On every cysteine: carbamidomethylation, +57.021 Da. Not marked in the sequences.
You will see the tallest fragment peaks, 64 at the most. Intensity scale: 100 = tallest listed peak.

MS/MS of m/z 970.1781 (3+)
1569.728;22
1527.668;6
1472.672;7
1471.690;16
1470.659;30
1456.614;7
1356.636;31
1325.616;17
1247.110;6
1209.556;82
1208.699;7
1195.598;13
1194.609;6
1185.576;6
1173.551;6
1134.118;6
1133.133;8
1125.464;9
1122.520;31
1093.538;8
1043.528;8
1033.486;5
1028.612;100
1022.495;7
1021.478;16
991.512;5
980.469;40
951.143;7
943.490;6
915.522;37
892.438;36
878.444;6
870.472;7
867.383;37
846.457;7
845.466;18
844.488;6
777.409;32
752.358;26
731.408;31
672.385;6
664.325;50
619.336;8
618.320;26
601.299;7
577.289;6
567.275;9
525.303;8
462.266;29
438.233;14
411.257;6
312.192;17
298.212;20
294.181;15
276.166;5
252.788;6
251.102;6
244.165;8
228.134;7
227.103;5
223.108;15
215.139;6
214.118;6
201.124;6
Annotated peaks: 276.166 (y2), 462.266 (y4), 577.289 (y5), 664.325 (y6), 777.409 (y7), 892.438 (y8), 1021.478 (y9), 1122.520 (y10), 1209.556 (y11), 1356.636 (y12), 1470.659 (y13), 1569.728 (y14), 1185.576 (y21²⁺), 298.212 (b3), 915.522 (b8), 1028.612 (b9), 1208.699 (b11-H2O), 201.124 (internal IS), 214.118 (internal VN), 215.139 (internal TI), 294.181 (internal IPT-H2O), 312.192 (internal IPT), 411.257 (internal PTIV), 525.303 (internal PTIVN)
Possible identities:
1) AIIIKDNFIPTIVNFSTEDISDSVTR, 0.99
Mods: none
Calculated monoisotopic mass: 2907.5230 Da
Bonds covered: 16 of 25
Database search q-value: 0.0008
Measured neutral mass: 2907.512 Da

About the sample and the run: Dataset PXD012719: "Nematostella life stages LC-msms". The sample comes from Nematostella vectensis. Proteolytic enzyme: trypsin. Mass spectrometer used: Q Exactive. Fragments with a clear isotope pattern were recalculated as singly charged ions.